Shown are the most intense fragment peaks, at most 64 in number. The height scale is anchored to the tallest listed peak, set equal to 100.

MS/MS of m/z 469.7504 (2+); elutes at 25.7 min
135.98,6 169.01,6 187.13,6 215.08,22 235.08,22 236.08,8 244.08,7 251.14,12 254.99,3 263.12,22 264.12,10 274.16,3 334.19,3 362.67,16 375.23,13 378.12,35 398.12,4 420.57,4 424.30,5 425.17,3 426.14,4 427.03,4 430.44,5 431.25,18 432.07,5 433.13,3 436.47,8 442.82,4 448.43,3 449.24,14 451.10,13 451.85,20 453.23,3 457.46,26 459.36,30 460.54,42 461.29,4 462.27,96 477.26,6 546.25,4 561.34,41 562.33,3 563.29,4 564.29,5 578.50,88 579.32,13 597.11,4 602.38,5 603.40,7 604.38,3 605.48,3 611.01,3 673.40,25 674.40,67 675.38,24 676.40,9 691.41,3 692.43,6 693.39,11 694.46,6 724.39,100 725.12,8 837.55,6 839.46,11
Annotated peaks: 274.16 = y2 | 375.23 = y3 | 462.27 = y4 | 561.34 = y5 | 724.39 = y6 | 362.67 = y6^2 | 839.46 = y7 | 215.08 = b2 | 378.12 = b3 | 477.26 = b4 | 564.29 = b5 | 546.25 = b5-H2O | 187.13 = a2 | 449.24 = a4 | 460.54 = precursor-H2O^2 | 135.98 = Y immonium | 562.33 = y5 isotope
Top hit: VDYVSTVR, probability 0.99
Calculated monoisotopic mass: 937.4869 Da | Intensity explained: 43% | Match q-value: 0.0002 | Residues the ladder does not order: V7-R8

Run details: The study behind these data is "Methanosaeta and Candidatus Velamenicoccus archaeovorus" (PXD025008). Sample conditions: run type: fraction series; organism: Methanosaeta and Candidatus Velamenicoccus archaeovorus (enrichment culture); material: cells; medium: methanogenic medium with limonene as carbon source; extract: 10 000 S pellet (10kS cells); fraction: gel slice 02. Digestion enzyme: trypsin. Spectra were recorded on LTQ Orbitrap Velos using CID fragmentation. The fragment scans are low resolution (about ±0.5 m/z).